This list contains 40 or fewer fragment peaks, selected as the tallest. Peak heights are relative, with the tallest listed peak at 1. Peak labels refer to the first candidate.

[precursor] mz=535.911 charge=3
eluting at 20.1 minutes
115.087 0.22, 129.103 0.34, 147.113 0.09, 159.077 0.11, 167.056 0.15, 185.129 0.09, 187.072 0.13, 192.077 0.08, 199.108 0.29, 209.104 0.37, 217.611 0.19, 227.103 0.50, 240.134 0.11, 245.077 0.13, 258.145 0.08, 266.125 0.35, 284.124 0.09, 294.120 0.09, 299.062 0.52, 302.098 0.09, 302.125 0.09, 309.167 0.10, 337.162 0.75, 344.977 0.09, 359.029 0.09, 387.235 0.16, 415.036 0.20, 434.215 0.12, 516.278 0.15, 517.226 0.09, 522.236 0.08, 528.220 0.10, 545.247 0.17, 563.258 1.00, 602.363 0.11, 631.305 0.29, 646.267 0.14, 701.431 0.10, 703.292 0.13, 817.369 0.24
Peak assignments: y(1) = 147.113, y(9)++ = 545.247, b(1) = 187.072, b(2) = 302.098, b(4) = 517.226, y(1)-H2O = 129.103, a(1) = 159.077
Top hit: (cam)-EDSKWSHSDSDKK
Reliability: speculative, 30%
Lower-ranked matches: something unlisted (fair, 70%)
Precursor neutral mass: 1604.711 Da

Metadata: Biological source: Homo sapiens. The study examines how two DNA damaging agents, etoposide and hydroxyurea, change the phosphorylation of the NF-kB subunit RelA and its binding partners over time in U2OS cells. HA-tagged RelA was immunoprecipitated from cells treated for 30, 60 or 120 min or from DMSO controls, in three biological replicates, and phosphopeptides were quantified label-free. Experimental condition: strain: U2OS expressing HA-RelA; material: HA-RelA immunoprecipitate from cell lysate; genotype: stable HA-RelA expression; extract: TiO2 phosphopeptide enrichment; medium: DMEM with 10% fetal bovine serum. Digestion: trypsin. Instrument and fragmentation method: Q Exactive HF, CID.